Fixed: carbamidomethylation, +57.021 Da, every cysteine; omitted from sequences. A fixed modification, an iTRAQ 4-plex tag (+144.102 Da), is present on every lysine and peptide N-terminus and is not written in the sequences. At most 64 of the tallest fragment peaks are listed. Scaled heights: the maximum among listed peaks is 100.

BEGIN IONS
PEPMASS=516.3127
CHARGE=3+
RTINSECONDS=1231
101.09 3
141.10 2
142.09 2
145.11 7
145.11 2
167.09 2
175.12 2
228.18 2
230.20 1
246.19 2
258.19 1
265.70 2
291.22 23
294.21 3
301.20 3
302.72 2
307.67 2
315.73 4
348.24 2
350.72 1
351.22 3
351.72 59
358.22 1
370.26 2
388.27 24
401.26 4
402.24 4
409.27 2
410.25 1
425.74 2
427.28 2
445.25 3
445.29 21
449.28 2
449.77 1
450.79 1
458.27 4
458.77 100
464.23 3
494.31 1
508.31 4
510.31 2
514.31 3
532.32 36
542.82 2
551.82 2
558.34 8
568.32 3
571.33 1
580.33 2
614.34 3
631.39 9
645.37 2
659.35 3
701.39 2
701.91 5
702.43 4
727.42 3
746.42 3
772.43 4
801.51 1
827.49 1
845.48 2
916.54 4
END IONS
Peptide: LKGDVDVSGPK
Reliability: confident, 99%
Other candidates: none close
Formula: C60[13C]9H119N16[15N]3O20
Monoisotopic mass: 1545.9092 Da
Error: +4.6 ppm
Intensity explained: 79%
Bond coverage: 10 of 10
Protein match: Neuroblast differentiation-associated protein AHNAK (AHNAK, Q09666)
Protein positions: 3307-3317
Observed mass: 1545.916 Da
Order taken from the database: none
Peak labels: 145.11 cleaved tag, 230.20 a1, 258.19 b1, 265.70 b2^2+, 291.22 y1, 294.21 b3^2+, 351.72 b4^2+, 370.26 y2-H2O, 388.27 y2, 401.26 b5^2+, 427.28 y3-H2O, 445.25 internal KGD, 445.29 y3, 449.77 b6-H2O^2+, 458.77 b6^2+, 508.31 b7^2+, 510.31 precursor-H2O^3+, 514.31 y4-H2O, 532.32 y4, 542.82 b8-H2O^2+, 551.82 b8^2+, 571.33 b9-H2O^2+, 580.33 b9^2+, 631.39 y5, 645.37 y10^2+, 702.43 b4, 746.42 y6, 801.51 b5, 845.48 y7, 916.54 b6

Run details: The sample was prepared from Homo sapiens. Recorded for this sample: material: brain vessel tissue; groups in itraq mix: control and three intracranial aneurysm subgroups (pooled). For digestion, trypsin was used. Instrument = LTQ Orbitrap; fragmentation = HCD.